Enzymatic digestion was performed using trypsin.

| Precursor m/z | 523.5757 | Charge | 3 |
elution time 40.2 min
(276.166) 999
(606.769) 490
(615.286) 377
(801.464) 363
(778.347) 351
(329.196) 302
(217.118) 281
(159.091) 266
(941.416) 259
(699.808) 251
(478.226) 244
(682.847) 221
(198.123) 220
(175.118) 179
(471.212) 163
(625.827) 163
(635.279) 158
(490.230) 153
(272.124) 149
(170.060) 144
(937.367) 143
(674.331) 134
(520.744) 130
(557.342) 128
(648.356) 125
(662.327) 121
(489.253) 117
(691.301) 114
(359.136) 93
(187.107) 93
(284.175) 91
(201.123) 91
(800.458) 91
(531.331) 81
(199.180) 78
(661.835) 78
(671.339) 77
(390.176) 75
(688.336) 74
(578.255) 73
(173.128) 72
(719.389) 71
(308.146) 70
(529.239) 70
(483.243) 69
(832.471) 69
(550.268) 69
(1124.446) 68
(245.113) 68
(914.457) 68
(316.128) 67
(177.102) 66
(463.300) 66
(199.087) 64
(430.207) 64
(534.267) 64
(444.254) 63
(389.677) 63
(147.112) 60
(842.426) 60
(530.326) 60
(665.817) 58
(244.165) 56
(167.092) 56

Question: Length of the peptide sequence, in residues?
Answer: Residues: 12.

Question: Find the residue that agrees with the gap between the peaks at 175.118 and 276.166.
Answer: The observed gap, 101.048, agrees with the residue mass of threonine (T), 101.048.

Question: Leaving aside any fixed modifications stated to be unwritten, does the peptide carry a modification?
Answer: Yes. On the peptide: carbamidomethylation on the N-terminus.

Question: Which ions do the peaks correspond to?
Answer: 159.091 Imm-W, 175.118 y1, 272.124 internal GDV, 276.166 y2, 308.146 y5++, 329.196 a2, 359.136 internal WGD, 389.677 y6++, 471.212 y7++, 478.226 y4, 520.744 y8++, 529.239 b4, 578.255 y9++, 606.769 y10++, 615.286 y5, 691.301 y11-NH3++, 699.808 y11++, 778.347 y6, 941.416 y7

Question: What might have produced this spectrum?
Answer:
1. [+57.0215]-LWGDVYYHSDTR | 0.90

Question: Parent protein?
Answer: 110 kDa U5 small nuclear ribonucleoprotein component CLO (CLO, Q9LNC5), residues 357 to 368 (not unique: other genes encoding it, 4).

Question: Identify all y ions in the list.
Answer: y1, y2, y4, y5, y6, y7, y8, y9, y10 and y11.